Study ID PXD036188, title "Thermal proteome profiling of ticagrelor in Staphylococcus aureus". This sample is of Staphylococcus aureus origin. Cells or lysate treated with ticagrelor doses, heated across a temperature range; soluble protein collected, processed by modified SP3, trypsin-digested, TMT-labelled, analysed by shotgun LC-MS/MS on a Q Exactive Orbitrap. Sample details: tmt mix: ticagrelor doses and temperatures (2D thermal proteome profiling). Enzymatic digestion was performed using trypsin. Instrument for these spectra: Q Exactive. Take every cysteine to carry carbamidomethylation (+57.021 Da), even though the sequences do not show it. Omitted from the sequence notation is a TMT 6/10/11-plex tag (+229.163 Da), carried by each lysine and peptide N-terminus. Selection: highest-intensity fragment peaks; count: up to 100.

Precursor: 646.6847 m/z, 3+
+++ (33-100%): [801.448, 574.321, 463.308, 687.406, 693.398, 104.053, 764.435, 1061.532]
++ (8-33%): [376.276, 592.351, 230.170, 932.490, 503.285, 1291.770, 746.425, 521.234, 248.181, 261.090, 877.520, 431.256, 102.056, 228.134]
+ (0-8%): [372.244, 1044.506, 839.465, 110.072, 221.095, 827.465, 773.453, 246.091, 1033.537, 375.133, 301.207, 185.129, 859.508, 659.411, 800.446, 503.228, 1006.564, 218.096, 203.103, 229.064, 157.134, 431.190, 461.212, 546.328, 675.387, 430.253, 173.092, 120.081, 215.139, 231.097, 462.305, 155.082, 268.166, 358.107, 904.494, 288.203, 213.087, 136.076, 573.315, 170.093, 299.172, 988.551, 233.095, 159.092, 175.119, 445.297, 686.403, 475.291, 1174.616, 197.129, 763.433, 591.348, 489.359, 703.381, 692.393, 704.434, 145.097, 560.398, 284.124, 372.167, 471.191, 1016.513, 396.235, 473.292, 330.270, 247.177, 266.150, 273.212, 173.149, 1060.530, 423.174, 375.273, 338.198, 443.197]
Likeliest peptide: AAMALNMEIATESK [0.99]
Molecular formula: C77[13C]8H146N18[15N]2O26S2; Calculated mass: 1937.0368 Da; Error: -2.3 ppm; Bonds covered: 13 of 13; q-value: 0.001; Neutral mass: 1937.032 Da; Order taken from the database: none
Annotated peaks:
801.45 b6+
574.32 b4+
463.31 y2+
687.41 b5+
693.40 y4+
104.05 M immonium
764.44 y5+
1061.53 b8+
376.28 y1+
592.35 y3+
230.17 intact tag
932.49 b7+
503.29 b3+
746.43 y5-H2O+
261.09 int(ME)
877.52 y6+
102.06 E immonium
228.13 int(LN)
372.24 b2+
1044.51 b8-NH3+
773.45 a6+
246.09 int(NM)
1033.54 a8+
375.13 int(NME)
301.21 b1+
185.13 int(AL)
859.51 y6-H2O+
659.41 a5+
1006.56 y7+
218.10 int(NM-CO)
203.10 int(TE-CO)
157.13 int(AL-CO)
546.33 a4+
675.39 y4-H2O+
430.25 y6-H2O++
173.09 int(AT)
231.10 int(TE)
155.08 int(AT-H2O)
904.49 a7+
213.09 int(TE-H2O)
299.17 int(ALN)
988.55 y7-H2O+
233.10 int(ME-CO)
445.30 y2-H2O+
475.29 a3+
1174.62 b9+
145.10 int(AT-CO)
273.21 a1+
338.20 y4-H2O++